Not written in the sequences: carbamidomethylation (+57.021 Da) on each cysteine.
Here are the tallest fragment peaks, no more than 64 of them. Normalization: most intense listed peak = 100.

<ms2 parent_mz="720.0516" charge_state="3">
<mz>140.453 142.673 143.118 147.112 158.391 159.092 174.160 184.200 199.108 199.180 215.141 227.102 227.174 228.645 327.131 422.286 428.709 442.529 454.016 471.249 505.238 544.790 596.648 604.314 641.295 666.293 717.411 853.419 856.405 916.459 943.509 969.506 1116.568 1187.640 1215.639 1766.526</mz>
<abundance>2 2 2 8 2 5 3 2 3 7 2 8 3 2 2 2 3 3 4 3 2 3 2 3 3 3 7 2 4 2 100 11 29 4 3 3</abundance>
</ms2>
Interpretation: LLDDNRELFVPEINETIK (strong)
Modifications: none; Calculated mass: 2157.1317 Da; Error: +0.6 ppm; Explained intensity: 76%; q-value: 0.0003; Source protein: Midasin (CELE_F55F10.1, L8E6W9); Organism: Caenorhabditis elegans; Observed mass: 2157.133 Da; Order not shown by the fragments: D3-E7, P11-E12, I13-I17
Ions assigned:
147.112,y1
199.108,int. PE-CO
199.180,a2
227.102,int. PE
227.174,b2
428.709,b7^2
717.411,y6
856.405,b7
943.509,y8
969.506,b8
1116.568,b9
1187.640,a10
1215.639,b10

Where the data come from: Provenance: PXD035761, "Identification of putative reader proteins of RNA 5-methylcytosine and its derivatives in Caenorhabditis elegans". Source species: Caenorhabditis elegans. Recorded for this sample: material: whole worm lysate, RNA bait pulldown; time: gravid adult; medium: NGM plates with E. coli HB101. Digestion: trypsin. The mass spectrometer used for acquisition was Q Exactive. Multiply charged fragments may be listed at their singly charged m/z, since the data were charge-deconvoluted.